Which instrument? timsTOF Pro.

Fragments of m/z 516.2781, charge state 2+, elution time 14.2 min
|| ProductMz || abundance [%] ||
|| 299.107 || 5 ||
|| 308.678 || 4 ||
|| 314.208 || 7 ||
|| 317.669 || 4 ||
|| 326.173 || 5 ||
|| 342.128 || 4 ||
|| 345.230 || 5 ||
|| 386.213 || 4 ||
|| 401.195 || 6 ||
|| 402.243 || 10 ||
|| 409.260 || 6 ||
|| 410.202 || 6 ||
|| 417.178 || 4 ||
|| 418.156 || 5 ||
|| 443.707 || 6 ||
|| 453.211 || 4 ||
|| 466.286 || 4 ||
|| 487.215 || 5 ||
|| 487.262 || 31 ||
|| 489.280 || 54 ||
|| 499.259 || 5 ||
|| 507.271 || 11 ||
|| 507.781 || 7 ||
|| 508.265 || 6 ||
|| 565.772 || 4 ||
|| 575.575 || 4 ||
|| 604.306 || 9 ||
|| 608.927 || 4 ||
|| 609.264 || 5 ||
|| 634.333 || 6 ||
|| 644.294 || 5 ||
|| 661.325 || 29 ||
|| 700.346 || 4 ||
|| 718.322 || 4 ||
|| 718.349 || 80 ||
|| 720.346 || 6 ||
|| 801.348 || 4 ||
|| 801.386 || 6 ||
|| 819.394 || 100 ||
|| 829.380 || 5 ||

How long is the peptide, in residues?
Number of residues: 11.

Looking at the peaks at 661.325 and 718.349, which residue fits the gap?
With a residue mass of 57.021, glycine (G) matches the gap of 57.024.

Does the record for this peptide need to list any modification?
No reportable modification.

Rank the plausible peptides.
LVTGGDSGIGR
Confidence in the match: 99%

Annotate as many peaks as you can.
314.208 = b3; 345.230 = y3; 401.195 = y9-H2O^2; 402.243 = y4; 410.202 = y9^2; 489.280 = y5; 507.271 = prec-H2O^2; 604.306 = y6; 644.294 = y7-NH3; 661.325 = y7; 700.346 = y8-H2O; 718.349 = y8; 801.386 = y9-H2O; 819.394 = y9

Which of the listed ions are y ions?
y3, y4, y5, y6, y7, y8 and y9.

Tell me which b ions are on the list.
b3.

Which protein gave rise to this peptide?
Ketoreductase domain-containing protein (A0A0D3CMM1, Brassica oleracea), residues 43 to 53; the same sequence is also encoded elsewhere (other genes: 4).